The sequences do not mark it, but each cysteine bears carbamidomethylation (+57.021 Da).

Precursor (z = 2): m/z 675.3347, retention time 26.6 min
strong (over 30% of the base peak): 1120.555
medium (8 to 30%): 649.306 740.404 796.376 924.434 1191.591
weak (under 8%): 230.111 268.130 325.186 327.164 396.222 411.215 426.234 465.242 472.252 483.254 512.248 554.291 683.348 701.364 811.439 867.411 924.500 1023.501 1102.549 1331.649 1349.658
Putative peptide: SAAPVGAFSCQVR [99%]
Modified residues: only the fixed ones
Elemental formula: C57H92N18O18S
Theoretical neutral mass: 1348.6558 Da
Explained intensity: 91%
Backbone bonds with an ion: 7 of 12
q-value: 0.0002
Protein: OAR protein (CCNA_00974, A0A0H3C6X0)
Location: 683-695
Termini: one end was not made by the enzyme
Fragment assignments: y10 = 1120.555, y11 = 1191.591, y8 = 924.434, y6 = 796.376, y5 = 649.306, y9 = 1023.501, y7 = 867.411, precursor = 1349.658, b6 = 483.254, internal APVG = 325.186, y10-H2O = 1102.549, b4 = 327.164, b7 = 554.291, b6-H2O = 465.242, b5 = 426.234, b3 = 230.111, y9^2+ = 512.248, b8-H2O = 683.348, internal PVGAF = 472.252, b8 = 701.364

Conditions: The sample comes from Caulobacter vibrioides NA1000. The sample: strain: NA1000; medium: PYE. Proteolytic enzyme: trypsin. Mass spectrometer: timsTOF Pro.